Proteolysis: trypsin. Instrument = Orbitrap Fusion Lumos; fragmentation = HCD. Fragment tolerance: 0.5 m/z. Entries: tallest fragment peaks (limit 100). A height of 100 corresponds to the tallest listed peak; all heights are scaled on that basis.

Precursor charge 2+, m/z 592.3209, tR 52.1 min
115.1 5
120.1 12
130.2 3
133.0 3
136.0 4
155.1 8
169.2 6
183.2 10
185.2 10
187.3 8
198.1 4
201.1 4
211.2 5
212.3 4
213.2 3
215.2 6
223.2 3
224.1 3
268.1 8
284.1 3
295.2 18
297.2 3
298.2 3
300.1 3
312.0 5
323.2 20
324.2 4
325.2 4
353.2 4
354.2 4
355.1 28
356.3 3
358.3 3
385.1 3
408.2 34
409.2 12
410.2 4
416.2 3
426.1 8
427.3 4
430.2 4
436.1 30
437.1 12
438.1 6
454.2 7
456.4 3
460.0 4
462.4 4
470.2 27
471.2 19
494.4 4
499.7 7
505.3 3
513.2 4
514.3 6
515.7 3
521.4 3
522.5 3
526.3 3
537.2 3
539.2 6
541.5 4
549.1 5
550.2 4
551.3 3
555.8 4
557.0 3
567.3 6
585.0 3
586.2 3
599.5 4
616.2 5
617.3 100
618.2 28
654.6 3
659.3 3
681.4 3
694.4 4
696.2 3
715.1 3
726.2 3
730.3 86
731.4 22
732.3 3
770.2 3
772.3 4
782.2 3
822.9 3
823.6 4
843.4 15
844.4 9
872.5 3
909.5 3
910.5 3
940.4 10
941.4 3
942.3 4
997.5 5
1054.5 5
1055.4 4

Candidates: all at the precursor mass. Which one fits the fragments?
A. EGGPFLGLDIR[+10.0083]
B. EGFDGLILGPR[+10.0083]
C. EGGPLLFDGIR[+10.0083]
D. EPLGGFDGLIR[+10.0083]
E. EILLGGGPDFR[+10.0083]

Answer: C
Matching the b and y ions to the spectrum gives 11 for A, 7 for B, 15 for C, 6 for D and 8 for E.

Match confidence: very strong, 99%
Peak annotations: 120.1 = imm(F), 185.2 = y1, 298.2 = y2, 323.2 = b4-H2O, 355.1 = y3, 356.3 = y3 iso1, 436.1 = b5-H2O, 437.1 = b5-H2O iso1, 454.2 = b5, 470.2 = y4, 567.3 = b6, 617.3 = y5, 618.2 = y5 iso1, 730.3 = y6, 731.4 = y6 iso1, 843.4 = y7, 844.4 = y7 iso1, 940.4 = y8, 941.4 = y8 iso1, 997.5 = y9, 1054.5 = y10, 1055.4 = y10 iso1